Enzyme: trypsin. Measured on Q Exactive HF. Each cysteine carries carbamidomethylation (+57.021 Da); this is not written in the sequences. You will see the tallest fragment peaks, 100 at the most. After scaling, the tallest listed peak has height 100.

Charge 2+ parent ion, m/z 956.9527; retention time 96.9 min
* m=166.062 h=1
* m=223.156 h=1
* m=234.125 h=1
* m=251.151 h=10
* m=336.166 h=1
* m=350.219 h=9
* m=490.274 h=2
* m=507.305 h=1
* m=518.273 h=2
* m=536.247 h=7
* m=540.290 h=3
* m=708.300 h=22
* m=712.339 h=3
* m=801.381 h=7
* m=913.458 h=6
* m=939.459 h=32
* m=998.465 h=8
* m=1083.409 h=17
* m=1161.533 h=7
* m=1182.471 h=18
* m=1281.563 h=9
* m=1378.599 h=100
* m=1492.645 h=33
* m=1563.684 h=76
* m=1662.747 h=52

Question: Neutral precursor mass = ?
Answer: Neutral mass = 2 × (m/z − 1.00728) = 1911.891 Da.

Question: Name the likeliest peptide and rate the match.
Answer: IHVANPVVEMDGDEMTR - almost certain, 99%

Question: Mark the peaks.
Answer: 536.25 y4; 708.30 y6; 1083.41 y9; 1182.47 y10; 1378.60 y12; 1492.65 y13; 1563.68 y14; 1662.75 y15; 251.15 b2; 350.22 b3; 518.27 b5-NH3; 223.16 a2

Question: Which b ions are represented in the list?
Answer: b2 and b3.